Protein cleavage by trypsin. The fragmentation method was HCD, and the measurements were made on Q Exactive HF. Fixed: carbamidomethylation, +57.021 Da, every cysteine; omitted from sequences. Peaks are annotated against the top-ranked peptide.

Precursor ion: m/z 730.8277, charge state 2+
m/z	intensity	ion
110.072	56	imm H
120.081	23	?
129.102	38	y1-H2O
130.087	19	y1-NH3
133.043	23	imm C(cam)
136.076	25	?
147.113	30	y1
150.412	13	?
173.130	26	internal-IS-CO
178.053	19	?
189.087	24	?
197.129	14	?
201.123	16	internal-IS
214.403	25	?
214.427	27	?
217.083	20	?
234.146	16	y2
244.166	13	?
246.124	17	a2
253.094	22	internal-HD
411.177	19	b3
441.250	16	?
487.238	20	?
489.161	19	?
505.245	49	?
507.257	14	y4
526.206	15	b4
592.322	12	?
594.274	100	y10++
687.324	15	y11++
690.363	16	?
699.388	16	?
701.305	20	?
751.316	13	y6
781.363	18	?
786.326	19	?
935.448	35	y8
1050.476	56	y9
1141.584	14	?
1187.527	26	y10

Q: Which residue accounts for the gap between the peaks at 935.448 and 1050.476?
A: Spacing 115.028 -> aspartate (D), residue mass 115.027.

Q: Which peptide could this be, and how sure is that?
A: SWHDALEDCISK (almost certain)

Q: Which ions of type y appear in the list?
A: y1, y2, y4, y6, y8, y9, y10 and y11.

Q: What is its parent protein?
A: C-type mannose receptor 2 isoform X1 (LOC100537272, A0AC58IBQ2), residues 52 to 63.

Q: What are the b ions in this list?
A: b3 and b4.

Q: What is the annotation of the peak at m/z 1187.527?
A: Peak at m/z 1187.527, assigned y10: the last 10 residues (HDALEDCISK), charge 1+.